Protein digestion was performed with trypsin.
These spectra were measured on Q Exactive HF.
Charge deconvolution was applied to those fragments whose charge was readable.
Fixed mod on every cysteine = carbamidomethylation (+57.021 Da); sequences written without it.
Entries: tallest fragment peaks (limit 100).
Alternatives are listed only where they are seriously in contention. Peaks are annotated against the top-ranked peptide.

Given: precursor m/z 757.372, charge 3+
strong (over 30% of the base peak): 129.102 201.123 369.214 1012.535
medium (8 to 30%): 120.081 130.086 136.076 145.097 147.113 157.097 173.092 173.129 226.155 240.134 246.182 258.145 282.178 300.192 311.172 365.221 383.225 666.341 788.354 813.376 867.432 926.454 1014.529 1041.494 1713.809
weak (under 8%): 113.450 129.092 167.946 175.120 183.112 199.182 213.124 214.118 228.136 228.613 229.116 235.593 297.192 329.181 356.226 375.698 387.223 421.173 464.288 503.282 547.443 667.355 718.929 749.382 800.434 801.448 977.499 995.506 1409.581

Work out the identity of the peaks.
y1 +K	147.11
y2 +V	246.18
y4 +EQ	503.28
y5 +Y	666.34
y6 +M[+15.9949]	813.38
y7 +L	926.45
y8 +D	1041.49
y14	1713.81
b2 +GV	157.10
b3 +T	258.15
b4 +A	329.18
y1-NH3	130.09
y3-H2O	356.23
y6-CH4SO	749.38
b3-H2O	240.13
b4-H2O	311.17
a2	129.10
internal-TA-CO	145.10
internal-TA	173.09
internal-VT-CO	173.13
internal-VT-H2O	183.11
internal-VT	201.12
internal-PK	226.16
internal-QV	228.14
internal-LD	229.12
internal-PKA	297.19
internal-YEQ	421.17
F immonium	120.08
Y immonium	136.08

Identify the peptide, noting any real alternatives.
GVTALDPKANDFDLM[+15.9949]YEQVK
ID confidence: 0.99

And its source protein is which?
Phosphoribulokinase (LOC100837995, I1ICV8), residues 124 to 143.

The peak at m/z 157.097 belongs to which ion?
At m/z 157.097: b2, corresponding to the first 2 residues (GV), charge 1+.

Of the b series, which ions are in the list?
b2, b3 and b4.